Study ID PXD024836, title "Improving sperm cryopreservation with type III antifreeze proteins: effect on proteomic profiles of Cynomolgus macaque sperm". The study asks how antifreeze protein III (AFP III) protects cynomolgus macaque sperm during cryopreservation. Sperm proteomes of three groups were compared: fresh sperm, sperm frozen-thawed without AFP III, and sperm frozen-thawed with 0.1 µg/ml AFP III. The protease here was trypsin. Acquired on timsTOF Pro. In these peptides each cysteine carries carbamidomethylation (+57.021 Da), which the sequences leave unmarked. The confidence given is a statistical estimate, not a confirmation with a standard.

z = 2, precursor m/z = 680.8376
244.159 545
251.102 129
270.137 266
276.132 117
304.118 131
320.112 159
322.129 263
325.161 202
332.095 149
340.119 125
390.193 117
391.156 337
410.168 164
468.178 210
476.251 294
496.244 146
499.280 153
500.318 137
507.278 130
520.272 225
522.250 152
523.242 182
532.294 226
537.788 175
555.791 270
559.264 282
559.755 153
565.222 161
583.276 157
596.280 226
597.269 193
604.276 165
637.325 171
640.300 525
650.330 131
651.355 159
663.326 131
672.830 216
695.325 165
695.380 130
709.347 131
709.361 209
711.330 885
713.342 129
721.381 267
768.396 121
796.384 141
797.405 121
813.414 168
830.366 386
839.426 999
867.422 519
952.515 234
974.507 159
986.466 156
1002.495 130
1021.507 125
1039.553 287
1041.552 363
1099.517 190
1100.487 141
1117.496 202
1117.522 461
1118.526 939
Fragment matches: y2 at 244.159, b2 at 251.102, int(SHD) at 340.119, b4-H2O at 391.156, y4 at 496.244, y10(2+) at 520.272, b5 at 522.250, y11(2+) at 555.791, b11(2+) at 559.264, y5 at 583.276, y12(2+) at 637.325, y6 at 640.300, y7 at 711.330, b7 at 721.381, y8 at 839.426, y9 at 952.515, b10 at 1002.495, y10 at 1039.553, b11-H2O at 1099.517, b11-NH3 at 1100.487, b11 at 1117.522
Peptide call: SYASLKAGSHDPK, probability 99%
Modified residues: none
Precursor mass error: -12.9 ppm
Share of listed intensity explained: 43%
Cleavages seen: 11 of 12
Measured neutral mass: 1359.661 Da
Termini: one end was not made by the enzyme
Stretches of unproven order: P12-K13